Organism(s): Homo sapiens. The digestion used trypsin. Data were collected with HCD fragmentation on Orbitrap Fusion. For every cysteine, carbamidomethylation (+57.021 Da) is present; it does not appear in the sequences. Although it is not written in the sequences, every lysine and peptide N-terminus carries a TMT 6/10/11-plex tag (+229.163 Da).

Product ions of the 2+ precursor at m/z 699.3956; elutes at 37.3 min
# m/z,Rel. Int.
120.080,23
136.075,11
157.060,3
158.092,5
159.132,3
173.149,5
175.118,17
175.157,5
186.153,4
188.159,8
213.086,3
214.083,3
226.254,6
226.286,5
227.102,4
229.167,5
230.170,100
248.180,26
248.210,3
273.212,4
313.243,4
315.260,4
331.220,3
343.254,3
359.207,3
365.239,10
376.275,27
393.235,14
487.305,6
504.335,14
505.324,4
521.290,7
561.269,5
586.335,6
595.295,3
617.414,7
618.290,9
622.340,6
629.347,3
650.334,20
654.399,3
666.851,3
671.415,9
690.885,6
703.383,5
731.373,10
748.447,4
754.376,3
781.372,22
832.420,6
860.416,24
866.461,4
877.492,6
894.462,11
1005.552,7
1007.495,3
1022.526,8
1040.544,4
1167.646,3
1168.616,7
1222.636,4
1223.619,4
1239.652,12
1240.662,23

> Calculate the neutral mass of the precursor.
With 1.00728 as the proton mass, (m/z − 1.00728) × 2 = 1396.777 Da.

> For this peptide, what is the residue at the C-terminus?
Lysine (K)

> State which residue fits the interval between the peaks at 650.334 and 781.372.
The match is methionine (M): gap 131.038, residue mass 131.040.

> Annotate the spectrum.
y1 at 376.275 | y2 at 504.335 | y3 at 617.414 | y4 at 748.447 | y5 at 877.492 | y6 at 1005.552 | b1 at 393.235 | b2 at 521.290 | b3 at 650.334 | b4 at 781.372 | b5 at 894.462 | b6 at 1022.526 | y2-17 at 487.305 | a1 at 365.239 | a3 at 622.340 | a5 at 866.461 | p-17^2+ at 690.885 | immonium Y at 136.075 | cleaved tag at 230.170

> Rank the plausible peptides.
YQEMIQK [secure]

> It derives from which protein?
Sodium channel and clathrin linker 1 (SCLT1, Q96NL6), residues 488 to 494.

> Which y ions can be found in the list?
y1, y2, y3, y4, y5 and y6.

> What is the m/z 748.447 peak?
The ion y4 accounts for m/z 748.447: the last 4 residues (MIQK), charge 1+.